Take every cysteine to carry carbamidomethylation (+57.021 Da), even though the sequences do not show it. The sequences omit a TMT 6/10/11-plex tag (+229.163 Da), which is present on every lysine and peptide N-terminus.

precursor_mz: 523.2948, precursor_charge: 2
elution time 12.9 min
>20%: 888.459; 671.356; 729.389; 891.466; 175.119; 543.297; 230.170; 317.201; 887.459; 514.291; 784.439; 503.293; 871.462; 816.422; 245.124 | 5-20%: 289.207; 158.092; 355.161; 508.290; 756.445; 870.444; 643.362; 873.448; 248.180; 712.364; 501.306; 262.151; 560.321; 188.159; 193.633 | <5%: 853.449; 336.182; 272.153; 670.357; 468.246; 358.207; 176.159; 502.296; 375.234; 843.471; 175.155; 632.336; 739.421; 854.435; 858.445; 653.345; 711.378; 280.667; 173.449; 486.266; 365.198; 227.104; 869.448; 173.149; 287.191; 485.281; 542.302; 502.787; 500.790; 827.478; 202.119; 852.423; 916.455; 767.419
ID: SPEQISR
Estimated probability: 0.99
Close rivals: nothing close
Modifications: only the fixed ones; Elemental formula: C41[13C]4H77N12[15N]O15; Error: -1.5 ppm; Backbone bonds with an ion: 6 of 6; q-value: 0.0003; Measured neutral mass: 1044.575 Da
Fragment matches:
y1-NH3 158.092
y1 175.119
internal PE 227.104
tag ion 230.170
y2-NH3 245.124
y2 262.151
a1 289.207
b1 317.201
internal PEQ 355.161
y3-NH3 358.207
y6++ 365.198
y3 375.234
internal PEQI 468.246
y4-H2O 485.281
y4-NH3 486.266
y4 503.293
precursor-H2O++ 514.291
b3 543.297
y5 632.336
a4 643.362
b4-H2O 653.345
b4 671.356
y6-H2O 711.378
y6-NH3 712.364
y6 729.389
a5 756.445
b5-NH3 767.419
b5 784.439

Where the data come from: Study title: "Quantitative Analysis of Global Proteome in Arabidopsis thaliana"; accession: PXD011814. The sample was prepared from Arabidopsis thaliana. Liquid nitrogen grinding, urea lysis, TCA precipitation, trypsin digestion, TMT 6-plex labelling, high pH RP-HPLC into 18 fractions, nanoLC-MS/MS on Q Exactive with EASY-nLC 1000. Recorded for this sample: material: seedling. The enzyme used for digestion was trypsin. Data were collected with HCD fragmentation on Q Exactive.